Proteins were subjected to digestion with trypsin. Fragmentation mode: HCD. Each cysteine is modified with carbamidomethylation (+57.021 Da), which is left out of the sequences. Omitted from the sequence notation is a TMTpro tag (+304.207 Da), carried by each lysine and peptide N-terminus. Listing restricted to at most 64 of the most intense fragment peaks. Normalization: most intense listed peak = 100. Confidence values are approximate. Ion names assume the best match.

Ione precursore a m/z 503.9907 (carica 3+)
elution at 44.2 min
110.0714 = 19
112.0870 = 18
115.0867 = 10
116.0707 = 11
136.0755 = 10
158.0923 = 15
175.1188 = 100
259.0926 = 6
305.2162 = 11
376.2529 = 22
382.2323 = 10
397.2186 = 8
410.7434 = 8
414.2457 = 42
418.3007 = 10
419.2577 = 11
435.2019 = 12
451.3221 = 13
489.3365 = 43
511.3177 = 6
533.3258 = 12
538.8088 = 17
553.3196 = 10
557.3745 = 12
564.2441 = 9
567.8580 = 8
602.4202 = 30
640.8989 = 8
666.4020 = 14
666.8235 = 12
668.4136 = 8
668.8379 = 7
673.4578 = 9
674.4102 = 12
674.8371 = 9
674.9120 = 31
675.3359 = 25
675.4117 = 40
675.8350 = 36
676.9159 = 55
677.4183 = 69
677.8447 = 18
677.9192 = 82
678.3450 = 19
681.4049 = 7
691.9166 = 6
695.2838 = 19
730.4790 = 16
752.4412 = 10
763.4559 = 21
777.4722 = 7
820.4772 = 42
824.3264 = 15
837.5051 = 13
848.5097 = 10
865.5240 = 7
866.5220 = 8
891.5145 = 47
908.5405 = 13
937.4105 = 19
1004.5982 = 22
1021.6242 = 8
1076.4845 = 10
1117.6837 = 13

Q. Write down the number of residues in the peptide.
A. It has 12 residues.

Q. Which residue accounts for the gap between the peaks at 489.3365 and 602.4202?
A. The residue mass of leucine or isoleucine (L/I) is 113.0841, which matches the gap of 113.0837.

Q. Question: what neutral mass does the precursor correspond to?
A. 1508.950 Da, calculated as (m/z − 1.00728) × 3.

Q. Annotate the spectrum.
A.
112.0870,imm. R-NH3
158.0923,y1-NH3
175.1188,y1
305.2162,intact tag
376.2529,b1
382.2323,y7-NH3 2+
397.2186,y4-NH3
410.7434,y8-NH3 2+
414.2457,y4
419.2577,y8 2+
489.3365,b2
511.3177,y10 2+
553.3196,y5-NH3
567.8580,y11 2+
602.4202,b3
666.4020,y6-NH3
673.4578,b4
730.4790,b5
763.4559,y7-NH3
820.4772,y8-NH3
837.5051,y8
891.5145,y9-NH3
908.5405,y9
1004.5982,y10-NH3
1021.6242,y10
1117.6837,y11-NH3

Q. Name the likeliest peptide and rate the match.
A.
- ALLAGPLRPAAR [almost certain]

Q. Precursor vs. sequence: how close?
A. Compared with the calculated m/z (503.9898), the error amounts to +1.8 ppm.